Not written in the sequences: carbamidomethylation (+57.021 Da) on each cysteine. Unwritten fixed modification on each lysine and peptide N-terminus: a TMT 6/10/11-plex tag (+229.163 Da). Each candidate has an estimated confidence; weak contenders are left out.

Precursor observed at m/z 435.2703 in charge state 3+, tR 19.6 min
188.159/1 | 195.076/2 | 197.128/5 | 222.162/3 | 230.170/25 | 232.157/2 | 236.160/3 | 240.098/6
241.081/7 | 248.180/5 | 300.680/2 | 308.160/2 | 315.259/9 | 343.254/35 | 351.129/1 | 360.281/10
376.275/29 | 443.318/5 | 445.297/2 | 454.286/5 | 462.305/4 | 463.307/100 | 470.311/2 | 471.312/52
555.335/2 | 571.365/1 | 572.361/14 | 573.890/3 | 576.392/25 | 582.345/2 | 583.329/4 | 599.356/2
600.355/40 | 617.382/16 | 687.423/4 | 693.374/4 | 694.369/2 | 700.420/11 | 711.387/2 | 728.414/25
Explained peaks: 230.170 -> tag ion | 232.157 -> y2^2+ | 315.259 -> a1 | 343.254 -> b1 | 376.275 -> y1 | 443.318 -> a2 | 445.297 -> y2-18 | 454.286 -> b2-17 | 463.307 -> y2 | 471.312 -> b2 | 572.361 -> a3 | 576.392 -> y3 | 582.345 -> b3-18 | 583.329 -> b3-17 | 600.355 -> b3 | 687.423 -> y4-17 | 700.420 -> a4 | 711.387 -> b4-17 | 728.414 -> b4
Match: LQEQISK - highly likely, 95%
Molecular formula: C52[13C]8H104N12[15N]2O17

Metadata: The analysed material came from Arabidopsis thaliana. The sample: material: seedling. Protease for the digest: trypsin. Instrument: Q Exactive (fragmentation by HCD).